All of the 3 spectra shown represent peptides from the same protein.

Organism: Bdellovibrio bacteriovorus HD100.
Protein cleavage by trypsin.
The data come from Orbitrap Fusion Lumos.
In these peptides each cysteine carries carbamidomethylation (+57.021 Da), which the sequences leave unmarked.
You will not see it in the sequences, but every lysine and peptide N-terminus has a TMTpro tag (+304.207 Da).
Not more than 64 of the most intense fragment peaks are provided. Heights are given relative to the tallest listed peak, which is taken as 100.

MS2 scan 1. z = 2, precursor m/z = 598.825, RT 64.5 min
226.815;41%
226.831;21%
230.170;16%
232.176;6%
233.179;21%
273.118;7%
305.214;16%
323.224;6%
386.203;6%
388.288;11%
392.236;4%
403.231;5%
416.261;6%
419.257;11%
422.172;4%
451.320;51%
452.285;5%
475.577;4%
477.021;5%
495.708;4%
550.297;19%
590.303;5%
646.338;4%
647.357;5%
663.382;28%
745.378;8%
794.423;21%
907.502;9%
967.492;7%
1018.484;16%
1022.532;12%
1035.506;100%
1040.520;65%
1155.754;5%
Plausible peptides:
1) NMLMLDR	secure
Fragment ions:
  273.118 y2-NH3
  305.214 cleaved tag
  386.203 y3-NH3
  403.231 y3
  419.257 b1
  550.297 b2
  647.357 y5
  663.382 b3
  794.423 b4
  907.502 b5
  1022.532 b6

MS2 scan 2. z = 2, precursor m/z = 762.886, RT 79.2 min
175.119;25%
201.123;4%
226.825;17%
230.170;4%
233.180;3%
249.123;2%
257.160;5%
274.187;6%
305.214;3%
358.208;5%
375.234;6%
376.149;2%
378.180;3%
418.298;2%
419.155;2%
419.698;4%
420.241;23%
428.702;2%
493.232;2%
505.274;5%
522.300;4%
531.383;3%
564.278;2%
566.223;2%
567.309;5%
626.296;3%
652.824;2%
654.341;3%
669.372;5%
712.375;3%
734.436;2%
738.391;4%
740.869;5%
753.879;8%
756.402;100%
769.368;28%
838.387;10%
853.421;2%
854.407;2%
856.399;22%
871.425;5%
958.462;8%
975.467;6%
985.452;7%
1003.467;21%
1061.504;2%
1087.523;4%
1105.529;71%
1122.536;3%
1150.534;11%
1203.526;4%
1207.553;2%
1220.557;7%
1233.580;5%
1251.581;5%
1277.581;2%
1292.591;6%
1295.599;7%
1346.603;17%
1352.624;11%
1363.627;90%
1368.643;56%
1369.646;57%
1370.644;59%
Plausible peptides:
1) DFSDSFFTVR	secure
Fragment ions:
  175.119 y1
  201.123 internal TV
  249.123 internal FT
  257.160 y2-NH3
  274.187 y2
  305.214 cleaved tag
  358.208 y3-NH3
  375.234 y3
  420.241 b1
  505.274 y4-NH3
  522.300 y4
  567.309 b2
  654.341 b3
  669.372 y5
  738.391 y6-H2O
  753.879 parent-H2O++
  756.402 y6
  769.368 b4
  838.387 b5-H2O
  853.421 y7-H2O
  854.407 y7-NH3
  856.399 b5
  871.425 y7
  958.462 y8
  975.467 a6
  985.452 b6-H2O
  1003.467 b6
  1087.523 y9-H2O
  1105.529 y9
  1122.536 a7
  1150.534 b7
  1233.580 b8-H2O
  1251.581 b8

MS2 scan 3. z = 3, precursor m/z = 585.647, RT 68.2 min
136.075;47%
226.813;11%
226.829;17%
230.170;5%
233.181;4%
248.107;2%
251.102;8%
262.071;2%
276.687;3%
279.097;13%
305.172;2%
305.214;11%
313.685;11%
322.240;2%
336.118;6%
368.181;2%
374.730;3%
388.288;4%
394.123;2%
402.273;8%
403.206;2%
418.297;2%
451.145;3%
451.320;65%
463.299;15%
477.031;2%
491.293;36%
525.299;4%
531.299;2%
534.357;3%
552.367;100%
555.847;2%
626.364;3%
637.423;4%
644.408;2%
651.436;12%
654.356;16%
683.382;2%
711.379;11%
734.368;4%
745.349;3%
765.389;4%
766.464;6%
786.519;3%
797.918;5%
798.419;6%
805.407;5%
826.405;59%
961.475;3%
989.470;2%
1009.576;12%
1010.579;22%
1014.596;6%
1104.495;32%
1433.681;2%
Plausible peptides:
1) WYGDYDVTK	secure
Fragment ions:
  136.075 Imm-Y
  251.102 internal DY-CO
  276.687 y2++
  279.097 internal DY
  305.214 cleaved tag
  336.118 internal YGD
  374.730 y4-H2O++
  394.123 internal DYD
  451.145 internal GDYD
  451.320 y1
  463.299 a1
  491.293 b1
  534.357 y2-H2O
  552.367 y2
  626.364 a2
  651.436 y3
  654.356 b2
  683.382 a3
  711.379 b3
  766.464 y4
  826.405 b4
  961.475 a5
  989.470 b5
  1104.495 b6

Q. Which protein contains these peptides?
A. Uncharacterized protein TP-0789 domain-containing protein (Bd3159, Q6MIJ7).

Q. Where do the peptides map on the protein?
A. NMLMLDR (77-83), WYGDYDVTK (118-126), DFSDSFFTVR (216-225).

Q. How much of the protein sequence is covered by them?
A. Of 231 residues, they cover 26 (11%).